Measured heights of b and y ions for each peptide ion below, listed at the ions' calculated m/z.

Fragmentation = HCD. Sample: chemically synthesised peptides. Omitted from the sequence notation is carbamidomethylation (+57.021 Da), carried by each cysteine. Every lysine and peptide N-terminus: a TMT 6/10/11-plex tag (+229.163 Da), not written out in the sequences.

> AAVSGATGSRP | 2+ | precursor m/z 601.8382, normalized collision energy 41
116.071  40% y1
301.207  66% b1
372.244  100% b2
471.313  68% b3
544.307  28% b10 2+
558.345  30% b4
615.366  52% b5
645.331  26% y7
686.403  84% b6
732.363  58% y8
787.451  26% b7
831.432  42% y9
902.469  56% y10
931.505  38% b9

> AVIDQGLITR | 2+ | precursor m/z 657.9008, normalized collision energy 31
175.119  18% y1
276.167  3% y2
301.207  19% b1
389.251  2% y3
400.276  17% b2
513.360  9% b3
559.356  5% y5
628.387  79% b4
687.415  100% y6
756.445  5% b5
802.442  14% y7
813.467  28% b6
915.526  23% y8
926.551  31% b7
1014.594  25% y9
1039.635  14% b8
1140.683  9% b9

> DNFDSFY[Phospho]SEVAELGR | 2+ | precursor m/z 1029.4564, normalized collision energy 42
175.119  85% y1
232.140  38% y2
345.197  88% b1
459.240  51% b2
474.267  19% y4
545.304  41% y5
606.308  24% b3
644.373  42% y6
721.335  100% b4
808.367  37% b5
860.447  16% y8
955.436  44% b6
1250.545  9% y10
1337.577  28% y11
1414.540  9% b9

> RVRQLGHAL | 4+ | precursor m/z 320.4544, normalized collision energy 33
132.102  27% y1
193.639  5% b1 2+
203.139  8% y2
214.485  2% b3 3+
257.171  6% b4 3+
294.866  3% b5 3+
313.873  22% b6 3+
321.224  11% b3 2+
359.559  14% b7 3+
385.253  7% b4 2+
386.271  2% b1
397.219  2% y4
441.795  18% b5 2+
470.306  100% b6 2+
538.836  7% b7 2+
939.605  3% b6

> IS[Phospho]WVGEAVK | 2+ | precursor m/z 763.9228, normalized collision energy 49
343.254  67% b1
376.276  100% y1
475.344  31% y2
510.253  2% b2
546.381  30% y3
675.424  5% y4
732.445  25% y5
831.514  8% y6
1017.593  3% y7

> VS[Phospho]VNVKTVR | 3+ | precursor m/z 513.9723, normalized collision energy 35
175.119  100% y1
274.187  8% y2
329.239  17% b1
366.750  10% y4 2+
375.235  8% y3
416.284  20% y5 2+
473.306  31% y6 2+
496.237  8% b2
522.840  91% y7 2+
583.341  16% b6 2+
683.399  15% b8 2+
709.348  8% b4

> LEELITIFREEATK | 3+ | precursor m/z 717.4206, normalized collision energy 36
343.254  35% b1
376.276  41% y1
472.297  37% b2
477.323  39% y2
481.777  5% y6 2+
548.361  59% y3
555.311  17% y7 2+
601.339  47% b3
611.853  11% y8 2+
662.377  19% y9 2+
672.908  41% b9 2+
677.403  44% y4
714.424  68% b4
718.919  31% y10 2+
737.429  16% b10 2+
775.461  47% y11 2+
801.951  48% b11 2+
806.446  56% y5
827.508  53% b5
837.469  5% b12 2+
839.982  63% y12 2+
887.993  13% b13 2+
904.504  100% y13 2+
928.555  47% b6
1041.639  15% b7
1188.708  6% b8